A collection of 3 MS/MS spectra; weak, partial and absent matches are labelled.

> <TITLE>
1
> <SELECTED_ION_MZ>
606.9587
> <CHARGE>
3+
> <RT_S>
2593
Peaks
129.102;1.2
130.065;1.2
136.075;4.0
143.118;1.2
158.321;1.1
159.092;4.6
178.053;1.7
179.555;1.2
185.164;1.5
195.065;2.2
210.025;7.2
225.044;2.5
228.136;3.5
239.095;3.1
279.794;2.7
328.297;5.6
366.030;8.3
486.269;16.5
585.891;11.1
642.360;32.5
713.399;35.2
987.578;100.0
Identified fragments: 713.399 -> y(9) | 642.360 -> y(8) | 486.269 -> y(6) | 159.092 -> immonium W | 136.075 -> immonium Y | 228.136 -> internal AGV | 129.102 -> y(1)-H2O
Best candidate: NNC(+57.02)PYTVWAAGVPAGGGK (confidence 0.60)

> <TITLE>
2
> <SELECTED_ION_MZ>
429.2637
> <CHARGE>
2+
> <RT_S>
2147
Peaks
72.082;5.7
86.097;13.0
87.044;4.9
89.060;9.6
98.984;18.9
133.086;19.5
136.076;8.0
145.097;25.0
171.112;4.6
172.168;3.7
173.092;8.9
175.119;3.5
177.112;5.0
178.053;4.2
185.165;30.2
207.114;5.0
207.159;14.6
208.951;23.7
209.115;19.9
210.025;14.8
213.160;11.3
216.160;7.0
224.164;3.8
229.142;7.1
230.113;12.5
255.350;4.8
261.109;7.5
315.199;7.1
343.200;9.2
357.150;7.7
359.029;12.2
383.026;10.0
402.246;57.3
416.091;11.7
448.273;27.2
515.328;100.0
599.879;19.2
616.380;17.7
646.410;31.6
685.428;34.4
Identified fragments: 515.328 -> y(5) | 402.246 -> y(4) | 685.428 -> y(7) | 145.097 -> a(2) | 86.097 -> immonium L/I | 230.113 -> b(3) | 343.200 -> b(4) | 173.092 -> b(2) | 171.112 -> internal GL | 175.119 -> y(1)
Best candidate: TAGLIGLGR (confidence 0.65)

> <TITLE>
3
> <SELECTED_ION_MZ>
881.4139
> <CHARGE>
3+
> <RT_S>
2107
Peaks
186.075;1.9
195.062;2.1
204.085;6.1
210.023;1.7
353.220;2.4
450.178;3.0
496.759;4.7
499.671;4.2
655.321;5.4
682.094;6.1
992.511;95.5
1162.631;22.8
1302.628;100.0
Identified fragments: -
Best candidate: none found

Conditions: The digesting enzyme was trypsin. The data come from Q Exactive.